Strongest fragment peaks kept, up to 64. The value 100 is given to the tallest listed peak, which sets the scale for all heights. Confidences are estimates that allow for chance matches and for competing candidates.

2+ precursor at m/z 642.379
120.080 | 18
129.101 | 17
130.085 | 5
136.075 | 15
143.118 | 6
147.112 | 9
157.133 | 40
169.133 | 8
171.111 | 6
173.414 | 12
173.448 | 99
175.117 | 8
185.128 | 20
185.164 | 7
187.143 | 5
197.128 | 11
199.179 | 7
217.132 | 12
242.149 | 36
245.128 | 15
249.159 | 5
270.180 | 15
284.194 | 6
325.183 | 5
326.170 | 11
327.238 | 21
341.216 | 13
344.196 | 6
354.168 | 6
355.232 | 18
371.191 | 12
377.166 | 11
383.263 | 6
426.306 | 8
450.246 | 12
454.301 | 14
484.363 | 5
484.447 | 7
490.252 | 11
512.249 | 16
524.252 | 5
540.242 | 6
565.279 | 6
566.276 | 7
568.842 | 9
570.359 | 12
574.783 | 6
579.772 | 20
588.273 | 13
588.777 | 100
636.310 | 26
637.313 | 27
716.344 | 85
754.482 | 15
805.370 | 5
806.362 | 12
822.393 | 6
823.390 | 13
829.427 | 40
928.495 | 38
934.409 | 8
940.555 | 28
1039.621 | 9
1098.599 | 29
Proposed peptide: FPVWLAPVQVK
Confidence: 0.90
Other candidates: n/a
PTMs: none
Elemental formula: C65H98N14O13
Share of listed intensity explained: 14%
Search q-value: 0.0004
Observed mass: 1282.743 Da
Fragment annotation: 120.080 -> imm F; 129.101 -> y1-H2O; 130.085 -> y1-NH3; 147.112 -> y1; 217.132 -> a2; 245.128 -> b2; 344.196 -> b3; 568.842 -> y10²⁺; 570.359 -> y5; 754.482 -> y7; 940.555 -> y8; 1039.621 -> y9

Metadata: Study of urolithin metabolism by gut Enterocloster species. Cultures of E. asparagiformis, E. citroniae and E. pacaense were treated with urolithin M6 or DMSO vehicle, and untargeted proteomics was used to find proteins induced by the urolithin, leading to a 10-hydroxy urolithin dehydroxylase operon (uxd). Sample conditions: material: cell lysate; treatment: vehicle (DMSO); time: 4 h. The peptides come from proteins digested with trypsin. Measured on Orbitrap Fusion.